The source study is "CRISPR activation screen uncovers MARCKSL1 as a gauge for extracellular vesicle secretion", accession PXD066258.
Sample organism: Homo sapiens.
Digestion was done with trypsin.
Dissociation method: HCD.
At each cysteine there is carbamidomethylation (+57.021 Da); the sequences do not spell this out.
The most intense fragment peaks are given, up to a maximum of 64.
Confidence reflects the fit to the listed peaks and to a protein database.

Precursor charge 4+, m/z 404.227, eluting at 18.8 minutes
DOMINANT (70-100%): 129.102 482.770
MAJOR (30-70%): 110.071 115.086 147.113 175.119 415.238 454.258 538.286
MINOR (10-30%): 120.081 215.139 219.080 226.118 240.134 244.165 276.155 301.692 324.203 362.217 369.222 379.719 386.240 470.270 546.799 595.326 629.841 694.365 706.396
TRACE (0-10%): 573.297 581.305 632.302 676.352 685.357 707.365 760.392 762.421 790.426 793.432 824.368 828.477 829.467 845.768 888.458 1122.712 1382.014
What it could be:
#1 IIELEKQKEEAQR (99%)
Elemental formula: C69H120N20O24
Theoretical neutral mass: 1612.8784 Da
Share of listed intensity explained: 16%
Bonds covered: 7 of 12
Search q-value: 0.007
Protein: Intersectin-1 (ITSN1, Q15811)
Protein's organism: Homo sapiens
Measured neutral mass: 1612.879 Da
Residues whose order the peaks leave open: E5-K6, E9-Q12
Assigned peaks: 175.119 [y1], 573.297 [y9++], 629.841 [y10++], 632.302 [y5], 685.357 [y11-H2O++], 694.365 [y11++], 760.392 [y6], 888.458 [y7]